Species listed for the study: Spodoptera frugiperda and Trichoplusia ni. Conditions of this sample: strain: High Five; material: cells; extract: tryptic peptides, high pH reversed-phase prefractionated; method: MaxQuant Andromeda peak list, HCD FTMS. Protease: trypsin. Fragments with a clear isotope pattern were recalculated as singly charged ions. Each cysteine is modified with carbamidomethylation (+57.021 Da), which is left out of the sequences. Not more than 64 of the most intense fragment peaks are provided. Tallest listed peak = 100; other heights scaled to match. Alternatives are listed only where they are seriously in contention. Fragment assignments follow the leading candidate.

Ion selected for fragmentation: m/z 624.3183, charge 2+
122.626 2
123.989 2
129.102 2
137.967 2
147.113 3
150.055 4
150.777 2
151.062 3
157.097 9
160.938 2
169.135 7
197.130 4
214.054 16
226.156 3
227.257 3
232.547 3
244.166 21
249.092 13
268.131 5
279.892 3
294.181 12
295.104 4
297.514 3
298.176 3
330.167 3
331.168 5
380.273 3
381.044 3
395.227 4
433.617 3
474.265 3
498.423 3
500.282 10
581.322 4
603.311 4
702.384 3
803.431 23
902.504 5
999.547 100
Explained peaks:
m/z 169.14: PV-CO internal
m/z 197.13: PV internal
m/z 249.09: b2
m/z 298.18: PVT internal
m/z 330.17: TVE internal
m/z 474.27: y4
m/z 500.28: y9 2+
m/z 603.31: y5
m/z 702.38: y6
m/z 803.43: y7
m/z 902.50: y8
m/z 999.55: y9
Likeliest peptide: TM[+15.9949]PVTVETPTR
Confidence in the match: 0.99
Mods: oxidation on M2; Explained intensity: 58%; Taxon: Trichoplusia ni; Precursor neutral mass: 1246.622 Da